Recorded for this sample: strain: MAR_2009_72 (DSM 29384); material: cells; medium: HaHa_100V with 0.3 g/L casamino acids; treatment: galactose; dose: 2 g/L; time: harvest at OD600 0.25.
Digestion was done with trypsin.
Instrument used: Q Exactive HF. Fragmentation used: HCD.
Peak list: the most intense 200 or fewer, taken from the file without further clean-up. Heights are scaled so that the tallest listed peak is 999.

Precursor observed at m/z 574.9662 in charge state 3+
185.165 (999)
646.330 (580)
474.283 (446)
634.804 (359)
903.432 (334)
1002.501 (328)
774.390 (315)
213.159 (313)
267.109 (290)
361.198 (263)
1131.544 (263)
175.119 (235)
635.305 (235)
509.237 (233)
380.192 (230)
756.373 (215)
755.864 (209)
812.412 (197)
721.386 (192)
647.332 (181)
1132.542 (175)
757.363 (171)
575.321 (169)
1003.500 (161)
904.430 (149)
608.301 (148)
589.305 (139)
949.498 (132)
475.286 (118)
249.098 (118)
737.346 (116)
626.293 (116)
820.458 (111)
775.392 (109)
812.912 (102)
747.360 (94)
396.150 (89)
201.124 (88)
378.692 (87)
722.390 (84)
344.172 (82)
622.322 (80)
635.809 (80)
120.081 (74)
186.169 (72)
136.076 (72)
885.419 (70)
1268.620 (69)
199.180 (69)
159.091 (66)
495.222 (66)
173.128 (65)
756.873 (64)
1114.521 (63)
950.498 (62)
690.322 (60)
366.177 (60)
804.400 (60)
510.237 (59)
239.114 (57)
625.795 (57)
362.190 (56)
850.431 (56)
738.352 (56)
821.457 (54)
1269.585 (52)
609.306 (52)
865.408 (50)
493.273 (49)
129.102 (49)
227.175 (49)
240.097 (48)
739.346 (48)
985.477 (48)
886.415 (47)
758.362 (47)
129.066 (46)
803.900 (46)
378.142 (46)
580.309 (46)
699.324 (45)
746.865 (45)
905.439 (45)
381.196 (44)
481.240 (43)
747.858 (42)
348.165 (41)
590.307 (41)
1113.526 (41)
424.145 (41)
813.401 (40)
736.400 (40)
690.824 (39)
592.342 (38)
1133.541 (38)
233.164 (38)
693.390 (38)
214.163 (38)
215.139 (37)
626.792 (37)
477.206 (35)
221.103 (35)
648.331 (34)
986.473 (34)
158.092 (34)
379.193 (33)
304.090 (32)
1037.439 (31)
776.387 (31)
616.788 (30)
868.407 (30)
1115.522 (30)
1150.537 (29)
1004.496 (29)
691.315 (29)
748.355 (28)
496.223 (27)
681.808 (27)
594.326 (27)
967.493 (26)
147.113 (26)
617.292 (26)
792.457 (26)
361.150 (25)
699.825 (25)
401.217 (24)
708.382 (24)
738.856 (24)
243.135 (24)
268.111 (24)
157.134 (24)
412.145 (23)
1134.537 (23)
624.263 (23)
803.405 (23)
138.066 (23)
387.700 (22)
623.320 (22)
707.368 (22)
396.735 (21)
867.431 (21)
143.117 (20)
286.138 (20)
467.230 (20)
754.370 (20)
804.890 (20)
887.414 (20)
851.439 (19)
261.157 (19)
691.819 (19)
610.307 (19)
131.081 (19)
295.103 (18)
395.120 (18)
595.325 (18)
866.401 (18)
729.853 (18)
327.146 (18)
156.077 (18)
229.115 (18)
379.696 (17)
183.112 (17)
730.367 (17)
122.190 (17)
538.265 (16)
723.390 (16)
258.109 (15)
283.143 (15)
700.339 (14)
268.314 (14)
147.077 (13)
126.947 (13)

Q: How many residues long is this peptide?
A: 14 amino acid residues.

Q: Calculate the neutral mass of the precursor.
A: M = (m/z − 1.00728) × 3 = 1721.877 Da.

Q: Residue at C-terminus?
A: Arginine, R.

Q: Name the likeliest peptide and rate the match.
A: VLLEHEVEQGDIWR (prob. 99%)

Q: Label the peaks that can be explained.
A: y1 at 175.119; y2 at 361.198; y3 at 474.283; y4 at 589.305; y5 at 646.330; y6 at 774.390; y6(2+) at 387.700; y7 at 903.432; y8 at 1002.501; y9 at 1131.544; y10(2+) at 634.804; y11(2+) at 699.324; y12(2+) at 755.864; y13(2+) at 812.412; b2 at 213.159; b5 at 592.342; b6 at 721.386; b7 at 820.458; b8 at 949.498; y1-NH3 at 158.092; y2-NH3 at 344.172; y6-H2O at 756.373; y6-NH3 at 757.363; y6-H2O(2+) at 378.692; y7-H2O at 885.419; y8-NH3 at 985.477; y9-H2O at 1113.526; y9-NH3 at 1114.521; y10-H2O(2+) at 625.795; y10-NH3(2+) at 626.293; y11-H2O(2+) at 690.322; y12-H2O(2+) at 746.865; y12-NH3(2+) at 747.360; y13-H2O(2+) at 803.405; y13-NH3(2+) at 803.900; b11-NH3(2+) at 616.788; a2 at 185.165; a6 at 693.390; a7 at 792.457; int. LL-CO at 199.180; int. LE-CO at 215.139; int. LL at 227.175; int. EH-CO at 239.114; int. EQ-H2O at 240.097; int. LE at 243.135; int. EH-H2O at 249.098; int. EQ at 258.109; int. EH at 267.109; int. GDI at 286.138; int. HEV-H2O at 348.165; int. HEV at 366.177; int. EHE-H2O at 378.142; int. LEH at 380.192; int. EHE at 396.150; int. LLEH at 493.273; int. EHEV at 495.222; int. LEHE at 509.237; imm W at 159.091; a2+i at 186.169; b2+i at 214.163; int. EH+i at 268.111; y6-H2O(2+)+i at 379.193; y6-H2O(2+)+2i at 379.696; int. LEH+i at 381.196; y3+i at 475.286; int. EHEV+i at 496.223; int. LEHE+i at 510.237; y4+i at 590.307; b11-NH3(2+)+i at 617.292; y10-NH3(2+)+i at 626.792; y10(2+)+i at 635.305; y10(2+)+2i at 635.809; y5+i at 647.332; y5+2i at 648.331; y11-H2O(2+)+i at 690.824; y11(2+)+i at 699.825; b6+i at 722.390; b6+2i at 723.390; y12-NH3(2+)+i at 747.858; y12-NH3(2+)+2i at 748.355; y6-NH3+i at 758.362; y6+i at 775.392; y13-NH3(2+)+i at 804.400; y13(2+)+i at 812.912; b7+i at 821.457; y7-H2O+i at 886.415; y7-H2O+2i at 887.414; y7+i at 904.430; y7+2i at 905.439; b8+i at 950.498; y8-NH3+i at 986.473; y8+i at 1003.500; y8+2i at 1004.496; y9-NH3+i at 1115.522; y9+i at 1132.542; y9+2i at 1133.541; y9+3i at 1134.537

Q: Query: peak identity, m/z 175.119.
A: m/z 175.119 is assigned as y1, that is, the last residue (R), charge 1+.

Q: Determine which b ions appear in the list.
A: b2, b5, b6, b7 and b8.

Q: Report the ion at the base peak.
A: m/z 185.165 is identified as a2, representing the first 2 residues (VL), charge 1+, minus CO.

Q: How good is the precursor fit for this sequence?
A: Theoretical m/z = 574.9652, thus error = +1.8 ppm.